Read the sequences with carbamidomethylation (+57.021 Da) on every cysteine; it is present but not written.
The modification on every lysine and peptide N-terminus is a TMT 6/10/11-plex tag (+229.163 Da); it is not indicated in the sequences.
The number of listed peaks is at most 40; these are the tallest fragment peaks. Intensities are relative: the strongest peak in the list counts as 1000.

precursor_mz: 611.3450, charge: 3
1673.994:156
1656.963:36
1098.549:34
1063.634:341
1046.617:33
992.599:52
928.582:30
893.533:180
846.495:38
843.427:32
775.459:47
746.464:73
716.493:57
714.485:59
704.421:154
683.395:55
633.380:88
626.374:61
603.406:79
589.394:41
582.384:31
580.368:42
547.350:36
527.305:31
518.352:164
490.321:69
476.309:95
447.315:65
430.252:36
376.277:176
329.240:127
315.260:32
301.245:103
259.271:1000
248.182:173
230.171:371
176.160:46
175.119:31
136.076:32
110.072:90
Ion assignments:
| m/z | ion |
|---|---|
| 376.277 | y1+ +K |
| 490.321 | y2+ +N |
| 603.406 | y3+ +L |
| 716.493 | y4+ +I |
| 430.252 | b2+ +AE |
| 527.305 | b3+ +P |
| 626.374 | b4+ +V |
| 683.395 | b5+ +G |
| 843.427 | b6+ +C |
| 1098.549 | b9-H2O+ |
| 230.171 | tag ion |
Suggested sequence: AEPVGCTATILNK (0.90)
Formula: C74[13C]8H140N18[15N]2O24S
Matched intensity: 23%
Backbone bonds with an ion: 9 of 12
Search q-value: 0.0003
Protein match: Manganese-dependent inorganic pyrophosphatase (ppaC, P37487)
Residues: 113-125
Observed mass: 1831.013 Da
Order taken from the database: A1-E2, T7-T9
Probably co-isolated: VFIDAAK, 2+, precursor 611.38. Ions: y2+ 447.315, b2+ 476.309, y3+ 518.352, b3+ 589.394, y4+ 633.380, b4+ 704.421, y5+ 746.464, b5+ 775.459, b6+ 846.495, y6+ 893.533

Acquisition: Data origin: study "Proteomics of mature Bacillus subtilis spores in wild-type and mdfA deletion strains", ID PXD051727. The material is from Bacillus subtilis PY79. Sample conditions: strain: PY79; material: mature spores; extract: high pH reversed-phase peptide fraction; fraction: 6. The peptides result from digestion with trypsin. Spectra from Orbitrap Fusion.